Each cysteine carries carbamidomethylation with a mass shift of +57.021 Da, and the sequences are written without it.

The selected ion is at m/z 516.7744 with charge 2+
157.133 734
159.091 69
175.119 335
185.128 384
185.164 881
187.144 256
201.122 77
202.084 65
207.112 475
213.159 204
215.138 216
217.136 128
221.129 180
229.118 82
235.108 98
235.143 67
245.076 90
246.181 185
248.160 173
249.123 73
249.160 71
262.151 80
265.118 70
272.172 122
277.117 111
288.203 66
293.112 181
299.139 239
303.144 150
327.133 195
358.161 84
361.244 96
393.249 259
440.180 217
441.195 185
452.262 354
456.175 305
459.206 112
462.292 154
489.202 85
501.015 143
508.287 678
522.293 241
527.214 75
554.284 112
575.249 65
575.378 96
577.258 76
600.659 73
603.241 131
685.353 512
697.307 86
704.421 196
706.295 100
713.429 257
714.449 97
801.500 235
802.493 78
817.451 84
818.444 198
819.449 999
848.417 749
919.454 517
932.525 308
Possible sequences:
1) LAYYEFVK | confident
Elemental formula: C52H73N9O13
Theoretical neutral mass: 1031.5328 Da
Error: +1.4 ppm
Intensity explained: 31%
Bonds covered: 6 of 7
Fragment matches:
| m/z | ion |
|---|---|
| 157.133 | a2 |
| 185.128 | b2 |
| 246.181 | y2 |
| 393.249 | y3 |
| 440.180 | int(YEF) |
| 456.175 | int(YYE) |
| 522.293 | y4 |
| 527.214 | int(AYYE) |
| 603.241 | int(YYEF) |
| 685.353 | y5 |
| 848.417 | y6 |
| 919.454 | y7 |

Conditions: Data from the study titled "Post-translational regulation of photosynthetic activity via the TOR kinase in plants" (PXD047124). The biological material was derived from Nicotiana benthamiana. Agroinfiltrated leaves; biotin-labelled proteins enriched on streptavidin beads, or GFP-fusions immunoprecipitated with anti-GFP nanobody beads; on-bead or S-trap trypsin digestion; C18 nanoLC, Q Exactive Plus positive mode, top-10 DDA. Proteolysis was carried out with trypsin. Dissociation method: HCD.